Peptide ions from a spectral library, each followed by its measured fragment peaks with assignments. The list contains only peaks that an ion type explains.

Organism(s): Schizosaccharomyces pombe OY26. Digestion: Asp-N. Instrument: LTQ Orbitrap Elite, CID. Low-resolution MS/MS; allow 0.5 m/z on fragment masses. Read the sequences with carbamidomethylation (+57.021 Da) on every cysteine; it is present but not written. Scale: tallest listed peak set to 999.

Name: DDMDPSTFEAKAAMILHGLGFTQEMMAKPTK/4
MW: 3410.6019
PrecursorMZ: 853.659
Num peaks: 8
477.16 103 b4
884.40 78 y24^3
895.18 89 y16^2
918.46 72 y8-NH3
919.53 51 y8-NH3+i
935.45 65 y8
947.10 102 y26^3
1018.01 999 y28^3
ID confidence: 99%

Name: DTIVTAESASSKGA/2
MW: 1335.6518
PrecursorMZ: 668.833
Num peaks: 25
330.20 302 b3
362.36 273 y4
429.25 587 b4
430.30 197 b4+i
449.27 361 y5
520.37 299 y6
530.27 311 b5
583.34 523 b6-H2O
584.32 210 b6-H2O+i
595.89 703 b12^2
607.35 552 y7
624.62 866 b13^2
730.37 700 b7
731.54 206 b7+i
736.39 746 y8
807.40 587 y9
870.44 292 b9-H2O
871.54 170 b9-H2O+i
888.47 288 b9
908.42 999 y10
909.42 305 y10+i
975.46 223 b10
1007.45 337 y11
1190.65 803 b12
1191.76 569 b12+i
ID confidence: 99%

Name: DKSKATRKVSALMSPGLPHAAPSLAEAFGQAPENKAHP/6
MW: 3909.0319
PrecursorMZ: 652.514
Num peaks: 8
716.75 651 b21^3
733.90 303 y14^2
752.47 364 b14^2
770.88 213 y23^3
800.88 147 b15^2
863.52 95 y8
882.64 999 y17^2 or b26^3
906.23 720 b27^3
ID confidence: 98%

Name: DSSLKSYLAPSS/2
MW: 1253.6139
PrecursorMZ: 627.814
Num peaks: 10
185.02 36 b2-H2O
290.10 408 y3 or b3
361.16 110 y4
706.29 75 y7-H2O
724.42 107 y7
763.41 29 b7-H2O
781.37 36 b7
894.48 176 b8
895.46 49 b8+i
965.45 999 y9 or b9
ID confidence: 99%